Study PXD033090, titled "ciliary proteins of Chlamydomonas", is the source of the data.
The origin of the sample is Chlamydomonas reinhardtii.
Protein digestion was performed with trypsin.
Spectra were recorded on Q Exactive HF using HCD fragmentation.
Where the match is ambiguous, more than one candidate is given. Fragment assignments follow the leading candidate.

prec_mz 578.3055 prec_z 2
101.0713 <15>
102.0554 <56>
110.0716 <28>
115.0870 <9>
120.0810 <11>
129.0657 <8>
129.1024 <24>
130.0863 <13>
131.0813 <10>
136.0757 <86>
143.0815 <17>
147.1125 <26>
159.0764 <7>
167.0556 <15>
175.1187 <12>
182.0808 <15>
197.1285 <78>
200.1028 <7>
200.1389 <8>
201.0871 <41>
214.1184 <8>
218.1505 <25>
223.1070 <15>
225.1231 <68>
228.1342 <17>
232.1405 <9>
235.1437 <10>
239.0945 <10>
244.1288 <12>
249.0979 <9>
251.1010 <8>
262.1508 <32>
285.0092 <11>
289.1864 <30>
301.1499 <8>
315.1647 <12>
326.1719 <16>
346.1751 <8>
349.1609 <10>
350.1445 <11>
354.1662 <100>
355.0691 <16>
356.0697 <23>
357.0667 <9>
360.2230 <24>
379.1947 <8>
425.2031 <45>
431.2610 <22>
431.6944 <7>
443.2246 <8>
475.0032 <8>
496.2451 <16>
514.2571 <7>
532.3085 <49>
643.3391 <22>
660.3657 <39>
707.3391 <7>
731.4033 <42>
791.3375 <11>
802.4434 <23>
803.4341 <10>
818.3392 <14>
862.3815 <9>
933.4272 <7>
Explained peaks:
147.11 y(1)
218.15 y(2)
289.19 y(3)
360.22 y(4)
431.26 y(5)
532.31 y(6)
660.37 y(7)
731.40 y(8)
802.44 y(9)
225.12 b(2)
354.17 b(3)
425.20 b(4)
496.25 b(5)
129.10 y(1)-H2O
130.09 y(1)-NH3
200.14 y(2)-H2O
643.34 y(7)-NH3
707.34 b(7)-H2O
197.13 a(2)
326.17 a(3)
115.09 internal AA-CO
143.08 internal AA
200.10 internal AQ
201.09 internal EA
214.12 internal AAA
244.13 internal TAA
301.15 internal AQT
315.16 internal TAAA
101.07 immonium Q
102.06 immonium E
Top candidate: (-17.03)-QLEAAQTAAAAK (0.99)
Mods: cyclisation to pyroglutamate on the N-terminus
Elemental formula: C49H82N14O18
Intensity explained: 64%
Bonds covered: 10 of 11
Protein's organism: Chlamydomonas reinhardtii
Precursor neutral mass: 1154.596 Da